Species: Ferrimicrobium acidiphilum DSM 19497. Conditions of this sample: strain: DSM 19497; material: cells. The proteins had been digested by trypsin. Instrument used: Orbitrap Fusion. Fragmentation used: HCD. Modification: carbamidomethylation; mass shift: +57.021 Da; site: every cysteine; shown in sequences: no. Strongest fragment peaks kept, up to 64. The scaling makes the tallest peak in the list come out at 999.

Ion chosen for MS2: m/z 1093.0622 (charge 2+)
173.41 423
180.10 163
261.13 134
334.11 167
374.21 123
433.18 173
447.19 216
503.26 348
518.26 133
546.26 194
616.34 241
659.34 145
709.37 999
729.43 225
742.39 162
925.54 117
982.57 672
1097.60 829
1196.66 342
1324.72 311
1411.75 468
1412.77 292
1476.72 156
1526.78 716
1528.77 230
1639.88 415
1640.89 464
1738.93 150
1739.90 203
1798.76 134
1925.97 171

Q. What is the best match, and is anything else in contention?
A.
1. IM[Oxidation]GEVIDSQVDGPVLIEAGAR	almost certain, 99%

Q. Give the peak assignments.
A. b2 = 261.13; M[Oxidation]GE internal = 334.11; y4 = 374.21; M[Oxidation]GEV internal = 433.18; b4 = 447.19; y5 = 503.26; a5 = 518.26; b5 = 546.26; y6 = 616.34; b6 = 659.34; y7 = 729.43; y9 = 925.54; y10 = 982.57; y11 = 1097.60; y12 = 1196.66; y13 = 1324.72; y14 = 1411.75; y15 = 1526.78; y16 = 1639.88; y16 13C = 1640.89; y17 = 1738.93